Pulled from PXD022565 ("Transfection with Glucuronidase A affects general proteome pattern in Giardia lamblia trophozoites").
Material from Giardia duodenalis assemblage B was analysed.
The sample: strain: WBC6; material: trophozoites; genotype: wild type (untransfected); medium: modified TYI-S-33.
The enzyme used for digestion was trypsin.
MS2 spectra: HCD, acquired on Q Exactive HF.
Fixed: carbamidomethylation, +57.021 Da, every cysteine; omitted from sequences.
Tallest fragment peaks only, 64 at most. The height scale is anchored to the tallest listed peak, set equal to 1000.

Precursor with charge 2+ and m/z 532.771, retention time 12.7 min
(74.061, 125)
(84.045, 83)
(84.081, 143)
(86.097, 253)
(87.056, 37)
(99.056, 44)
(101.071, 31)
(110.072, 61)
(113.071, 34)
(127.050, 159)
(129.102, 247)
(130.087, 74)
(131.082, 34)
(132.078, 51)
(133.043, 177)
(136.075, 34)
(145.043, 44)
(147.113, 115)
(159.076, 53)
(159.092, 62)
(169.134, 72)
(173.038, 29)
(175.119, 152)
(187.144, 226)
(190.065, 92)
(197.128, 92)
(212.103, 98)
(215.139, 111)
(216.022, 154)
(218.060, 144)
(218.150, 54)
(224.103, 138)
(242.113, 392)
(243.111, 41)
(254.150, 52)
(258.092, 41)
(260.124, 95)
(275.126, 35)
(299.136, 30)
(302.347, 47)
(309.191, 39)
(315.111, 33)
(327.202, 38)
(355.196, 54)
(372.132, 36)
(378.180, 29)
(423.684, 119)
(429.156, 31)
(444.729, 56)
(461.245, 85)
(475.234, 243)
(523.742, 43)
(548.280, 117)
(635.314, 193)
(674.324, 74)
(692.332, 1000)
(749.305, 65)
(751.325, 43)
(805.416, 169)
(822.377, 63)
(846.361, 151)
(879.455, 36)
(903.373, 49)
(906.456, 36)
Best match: ASTIGSSGAGTR
Confidence in the match: confident
Modified residues: none
Share of listed intensity explained: 49%
Fragment assignments:
- T immonium, 74.061
- L/I immonium, 86.097
- a2+, 131.082
- b2+, 159.076
- y1+, 175.119
- internal-TI-CO, 187.144
- internal-TI-H2O, 197.128
- internal-TI, 215.139
- b3-H2O+, 242.113
- b3+, 260.124
- b4-H2O+, 355.196
- y10-H2O++, 444.729
- y5+, 461.245
- y6+, 548.280
- y7+, 635.314
- y8-H2O+, 674.324
- y8+, 692.332
- y9+, 805.416
- y10+, 906.456
Probably co-isolated: CGPNCPCAK, 2+, precursor 532.21. Ions: y1+ 147.113, b2+ 218.060, y2+ 218.150, b3+ 315.111, y3+ 378.180, b4+ 429.156, y4+ 475.234, y6+ 749.305, y7+ 846.361